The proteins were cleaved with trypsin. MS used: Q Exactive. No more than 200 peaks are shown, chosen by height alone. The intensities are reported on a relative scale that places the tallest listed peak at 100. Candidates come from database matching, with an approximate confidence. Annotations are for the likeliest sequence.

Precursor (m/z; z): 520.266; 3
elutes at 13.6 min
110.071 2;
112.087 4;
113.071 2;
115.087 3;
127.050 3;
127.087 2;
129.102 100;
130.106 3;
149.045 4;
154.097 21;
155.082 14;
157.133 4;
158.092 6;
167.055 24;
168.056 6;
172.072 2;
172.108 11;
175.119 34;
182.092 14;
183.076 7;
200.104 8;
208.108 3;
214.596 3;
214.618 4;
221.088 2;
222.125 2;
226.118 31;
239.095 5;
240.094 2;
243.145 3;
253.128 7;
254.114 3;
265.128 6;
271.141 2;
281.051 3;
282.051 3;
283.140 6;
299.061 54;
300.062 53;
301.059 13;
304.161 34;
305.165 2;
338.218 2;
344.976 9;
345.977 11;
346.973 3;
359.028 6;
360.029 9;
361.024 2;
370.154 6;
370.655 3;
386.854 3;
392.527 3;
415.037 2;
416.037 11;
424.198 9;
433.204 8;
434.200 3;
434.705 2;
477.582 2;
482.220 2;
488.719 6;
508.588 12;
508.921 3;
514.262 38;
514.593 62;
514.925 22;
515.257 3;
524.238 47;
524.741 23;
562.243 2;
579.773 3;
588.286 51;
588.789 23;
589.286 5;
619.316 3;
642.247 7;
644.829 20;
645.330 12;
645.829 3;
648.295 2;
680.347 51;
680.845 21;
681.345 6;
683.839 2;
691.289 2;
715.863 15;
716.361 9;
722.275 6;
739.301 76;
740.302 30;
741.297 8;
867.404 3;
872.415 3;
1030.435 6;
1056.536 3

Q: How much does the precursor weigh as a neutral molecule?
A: 1557.776 Da, which is the difference m/z − 1.00728 multiplied by 3.

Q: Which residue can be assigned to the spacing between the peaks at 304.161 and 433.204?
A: Delta = 129.043; match: glutamate (E) (residue mass 129.043).

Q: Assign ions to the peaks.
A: [(112.087, "immonium R-NH3"), (158.092, "y1-NH3+"), (172.108, "a2+"), (175.119, "y1+"), (182.092, "b2-H2O+"), (183.076, "b2-NH3+"), (200.104, "b2+"), (243.145, "a3+"), (253.128, "b3-H2O+"), (254.114, "b3-NH3+"), (271.141, "b3+"), (304.161, "y2+"), (305.165, "y2+ iso1"), (424.198, "y6++"), (433.204, "y3+"), (477.582, "y12+++"), (488.719, "y7++"), (514.262, "parent-H2O+++"), (514.593, "parent-NH3+++"), (514.925, "parent-NH3+++ iso1"), (515.257, "parent-NH3+++ iso2"), (524.238, "y8++"), (524.741, "y8++ iso1"), (562.243, "y4+"), (579.773, "y9-NH3++"), (588.286, "y9++"), (588.789, "y9++ iso1"), (589.286, "y9++ iso2"), (619.316, "b11-H2O++"), (644.829, "y10++"), (645.330, "y10++ iso1"), (645.829, "y10++ iso2"), (680.347, "y11++"), (680.845, "y11++ iso1"), (681.345, "y11++ iso2"), (683.839, "b12-H2O++"), (691.289, "y5+"), (715.863, "y12++"), (716.361, "y12++ iso1"), (1030.435, "y8-NH3+")]

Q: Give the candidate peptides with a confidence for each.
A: QAALKAEREEEER (firm)